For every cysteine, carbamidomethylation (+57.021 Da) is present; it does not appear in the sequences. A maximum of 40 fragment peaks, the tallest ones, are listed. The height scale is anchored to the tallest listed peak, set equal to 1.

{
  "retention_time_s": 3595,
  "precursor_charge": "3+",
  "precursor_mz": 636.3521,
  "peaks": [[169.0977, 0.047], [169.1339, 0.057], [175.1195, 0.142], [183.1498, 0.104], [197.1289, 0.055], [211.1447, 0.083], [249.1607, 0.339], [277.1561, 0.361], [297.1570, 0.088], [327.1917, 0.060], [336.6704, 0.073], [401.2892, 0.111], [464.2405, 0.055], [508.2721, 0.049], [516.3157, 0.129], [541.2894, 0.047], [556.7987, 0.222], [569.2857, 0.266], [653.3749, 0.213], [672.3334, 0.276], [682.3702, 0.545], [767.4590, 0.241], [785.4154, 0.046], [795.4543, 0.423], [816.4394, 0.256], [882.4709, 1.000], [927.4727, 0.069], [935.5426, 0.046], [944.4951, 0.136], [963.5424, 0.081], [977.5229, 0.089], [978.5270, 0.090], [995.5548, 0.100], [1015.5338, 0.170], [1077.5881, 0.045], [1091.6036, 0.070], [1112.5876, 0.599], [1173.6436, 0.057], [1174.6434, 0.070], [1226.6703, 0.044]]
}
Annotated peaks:
mz,ion
175.12,y1 +R
401.29,y3 +II
516.32,y4 +D
653.37,y5 +H
327.19,y5²⁺
816.44,y6 +Y
944.50,y7 +Q
1015.53,y8 +A
508.27,y8²⁺
1112.59,y9 +P
556.80,y9²⁺
569.29,b4
682.37,b5 +L
795.45,b6 +L
963.54,b8 +PA
1091.60,b9 +Q
927.47,y7-NH3
464.24,y7-NH3²⁺
541.29,a4
767.46,a6
169.10,internal PA
183.15,internal LP-CO
211.14,internal LP
297.16,internal PAQ
Likeliest peptide: REPWLLPAQYHDIIR (firm)
Mods: none
Chemical formula: C89H135N25O22
Calculated mass: 1906.0214 Da
Intensity explained: 60%
Backbone bonds with an ion: 10 of 14
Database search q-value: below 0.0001
Source protein: Neutral alpha-glucosidase AB (GANAB, A0A6J2BQB5)
Position in protein: 1202-1216
Taxon: Zalophus californianus
Observed mass: 1906.034 Da

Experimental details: The biological source of the sample is Zalophus californianus. Sample details: material: cerebrospinal fluid; setting: stranded animals in rehabilitation, collected post-mortem. enzyme=trypsin. The mass spectrometer was Orbitrap Fusion Lumos.